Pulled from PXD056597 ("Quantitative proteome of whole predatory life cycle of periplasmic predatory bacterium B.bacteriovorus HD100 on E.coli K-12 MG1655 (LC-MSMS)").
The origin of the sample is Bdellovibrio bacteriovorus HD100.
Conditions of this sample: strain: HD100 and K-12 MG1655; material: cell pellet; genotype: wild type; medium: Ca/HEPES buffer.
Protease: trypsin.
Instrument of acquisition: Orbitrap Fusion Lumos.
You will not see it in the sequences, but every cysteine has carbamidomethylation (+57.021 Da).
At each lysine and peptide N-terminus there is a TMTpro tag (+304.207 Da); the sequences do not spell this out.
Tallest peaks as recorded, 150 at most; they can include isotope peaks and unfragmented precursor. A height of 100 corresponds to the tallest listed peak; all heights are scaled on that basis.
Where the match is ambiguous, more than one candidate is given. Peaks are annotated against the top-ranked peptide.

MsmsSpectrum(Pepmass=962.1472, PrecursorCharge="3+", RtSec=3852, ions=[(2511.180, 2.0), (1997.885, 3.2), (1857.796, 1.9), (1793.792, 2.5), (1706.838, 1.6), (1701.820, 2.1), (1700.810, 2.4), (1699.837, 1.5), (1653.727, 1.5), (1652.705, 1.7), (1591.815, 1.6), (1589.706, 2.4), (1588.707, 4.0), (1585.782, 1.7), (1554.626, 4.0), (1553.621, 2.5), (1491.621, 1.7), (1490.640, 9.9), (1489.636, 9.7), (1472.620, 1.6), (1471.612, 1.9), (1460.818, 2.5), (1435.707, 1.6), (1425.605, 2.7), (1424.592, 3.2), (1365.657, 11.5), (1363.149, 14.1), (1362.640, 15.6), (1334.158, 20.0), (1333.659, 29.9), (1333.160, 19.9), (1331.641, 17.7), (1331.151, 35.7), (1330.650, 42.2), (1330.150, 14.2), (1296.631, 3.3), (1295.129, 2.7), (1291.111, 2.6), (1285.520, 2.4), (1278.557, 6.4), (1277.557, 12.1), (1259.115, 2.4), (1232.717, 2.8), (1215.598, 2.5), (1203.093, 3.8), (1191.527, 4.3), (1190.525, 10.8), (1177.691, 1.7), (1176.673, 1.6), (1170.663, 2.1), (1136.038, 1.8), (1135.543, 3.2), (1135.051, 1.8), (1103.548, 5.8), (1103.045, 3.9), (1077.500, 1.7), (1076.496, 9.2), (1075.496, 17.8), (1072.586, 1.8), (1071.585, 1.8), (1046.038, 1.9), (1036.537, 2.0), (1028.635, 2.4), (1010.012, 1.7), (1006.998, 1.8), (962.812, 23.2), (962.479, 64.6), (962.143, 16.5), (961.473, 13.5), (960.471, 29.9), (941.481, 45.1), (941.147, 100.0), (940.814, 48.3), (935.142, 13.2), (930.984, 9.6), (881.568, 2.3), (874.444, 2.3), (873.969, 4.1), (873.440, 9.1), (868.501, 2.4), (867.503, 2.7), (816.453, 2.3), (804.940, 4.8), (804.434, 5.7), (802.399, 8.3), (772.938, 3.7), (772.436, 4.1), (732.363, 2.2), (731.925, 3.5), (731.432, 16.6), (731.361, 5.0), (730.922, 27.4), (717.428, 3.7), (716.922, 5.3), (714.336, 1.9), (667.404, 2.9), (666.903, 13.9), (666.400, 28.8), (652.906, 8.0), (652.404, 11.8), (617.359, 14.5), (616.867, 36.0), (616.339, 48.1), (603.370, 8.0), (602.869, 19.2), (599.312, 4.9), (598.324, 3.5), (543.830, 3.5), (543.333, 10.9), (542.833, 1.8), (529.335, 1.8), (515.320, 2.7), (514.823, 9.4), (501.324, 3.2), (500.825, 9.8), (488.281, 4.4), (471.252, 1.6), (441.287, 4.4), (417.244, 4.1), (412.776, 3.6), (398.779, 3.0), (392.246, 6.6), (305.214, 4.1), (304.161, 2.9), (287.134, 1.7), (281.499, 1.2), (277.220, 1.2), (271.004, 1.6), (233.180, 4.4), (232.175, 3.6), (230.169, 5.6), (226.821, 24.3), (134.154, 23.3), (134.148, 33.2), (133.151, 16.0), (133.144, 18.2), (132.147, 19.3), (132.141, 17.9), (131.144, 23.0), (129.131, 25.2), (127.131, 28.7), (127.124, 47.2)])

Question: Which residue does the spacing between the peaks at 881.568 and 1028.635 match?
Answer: Delta = 147.067; match: phenylalanine (F) (residue mass 147.068).

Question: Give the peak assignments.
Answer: reporter 127.124 | reporter 127.131 | reporter 129.131 | reporter 131.144 | reporter 132.141 | reporter 132.147 | reporter 133.144 | reporter 133.151 | reporter 134.148 | reporter 134.154 | y2-NH3 287.134 | y2 304.161 | intact tag 305.214 | b1 392.246 | b2 2+ 412.776 | y3 417.244 | b3 2+ 441.287 | y4-NH3 471.252 | y4 488.281 | b4 2+ 514.823 | b4 2+ isotope 515.320 | b5 2+ 543.333 | b5 2+ isotope 543.830 | y5-H2O 598.324 | y5-NH3 599.312 | y5 616.339 | b6 2+ 616.867 | b7 2+ 666.400 | b7 2+ isotope 666.903 | b7 2+ 2nd isotope 667.404 | y6-NH3 714.336 | b8 2+ 730.922 | y6 731.361 | y6 isotope 732.363 | y7 802.399 | b9 2+ 804.434 | b9 2+ isotope 804.940 | y8 873.440 | y8 isotope 874.444 | b3 881.568 | parent-CH4SO 3+ 940.814 | parent-CH4SO 3+ isotope 941.147 | parent-CH4SO 3+ 2nd isotope 941.481 | y9 960.471 | y9 isotope 961.473 | parent 3+ 962.143 | b4 1028.635 | y10 1075.496 | y10 isotope 1076.496 | y10 2nd isotope 1077.500 | b16 2+ 1135.051 | b16 2+ isotope 1135.543 | b16 2+ 2nd isotope 1136.038 | y11 1190.525 | y11 isotope 1191.527 | b6 1232.717 | y12 1277.557 | y12 isotope 1278.557 | y13 1424.592 | y13 isotope 1425.605 | y14-CH4SO 1489.636 | y14-CH4SO isotope 1490.640 | y14 1553.621 | y14 isotope 1554.626 | y15-CH4SO 1588.707 | y15-CH4SO isotope 1589.706 | y15 1652.705

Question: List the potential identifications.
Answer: SKGFGFVEM(ox)SDDSAADQAIER
Probability correct: 99%